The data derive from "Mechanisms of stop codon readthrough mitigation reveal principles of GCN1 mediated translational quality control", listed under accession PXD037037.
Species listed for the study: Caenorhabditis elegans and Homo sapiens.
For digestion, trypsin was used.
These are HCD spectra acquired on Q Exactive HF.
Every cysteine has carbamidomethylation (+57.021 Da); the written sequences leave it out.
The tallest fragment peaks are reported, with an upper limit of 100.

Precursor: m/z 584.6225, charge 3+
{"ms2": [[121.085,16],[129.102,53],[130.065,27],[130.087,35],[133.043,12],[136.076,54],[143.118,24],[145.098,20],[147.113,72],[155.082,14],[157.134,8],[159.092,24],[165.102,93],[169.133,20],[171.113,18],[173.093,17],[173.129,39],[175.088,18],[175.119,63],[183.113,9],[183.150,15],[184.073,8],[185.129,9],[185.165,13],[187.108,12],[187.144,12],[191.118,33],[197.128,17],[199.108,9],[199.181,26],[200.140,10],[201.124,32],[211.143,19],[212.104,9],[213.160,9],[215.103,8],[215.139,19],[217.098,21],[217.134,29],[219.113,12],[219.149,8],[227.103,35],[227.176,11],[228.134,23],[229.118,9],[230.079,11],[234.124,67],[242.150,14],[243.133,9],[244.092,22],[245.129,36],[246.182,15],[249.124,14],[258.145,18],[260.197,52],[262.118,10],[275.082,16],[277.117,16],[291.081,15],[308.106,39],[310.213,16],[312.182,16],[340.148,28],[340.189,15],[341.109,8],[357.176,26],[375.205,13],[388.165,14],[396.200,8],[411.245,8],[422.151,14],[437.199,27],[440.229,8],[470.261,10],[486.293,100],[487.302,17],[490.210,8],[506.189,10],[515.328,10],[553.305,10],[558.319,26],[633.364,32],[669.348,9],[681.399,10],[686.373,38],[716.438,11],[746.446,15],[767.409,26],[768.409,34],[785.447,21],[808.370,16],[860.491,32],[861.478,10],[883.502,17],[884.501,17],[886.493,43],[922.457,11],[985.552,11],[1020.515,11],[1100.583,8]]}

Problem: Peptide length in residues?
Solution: The peptide has 14 residues.

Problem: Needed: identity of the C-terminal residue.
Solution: It is arginine (R).

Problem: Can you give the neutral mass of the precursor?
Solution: M = (m/z − 1.00728) × 3 = 1750.846 Da.

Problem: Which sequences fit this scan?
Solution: NFFENDVTVQFVHR
Confidence: 0.99

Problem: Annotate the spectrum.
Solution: y1 = 175.119, a2 = 234.124, b2 = 262.118, y2 = 312.182, y3 = 411.245, y4 = 558.319, y5-NH3 = 669.348, y5 = 686.373, y6-NH3 = 768.409, y6 = 785.447, y7 = 886.493, y8 = 985.552, y9 = 1100.583

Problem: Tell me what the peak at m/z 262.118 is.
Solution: At m/z 262.118: b2, corresponding to the first 2 residues (NF), charge 1+.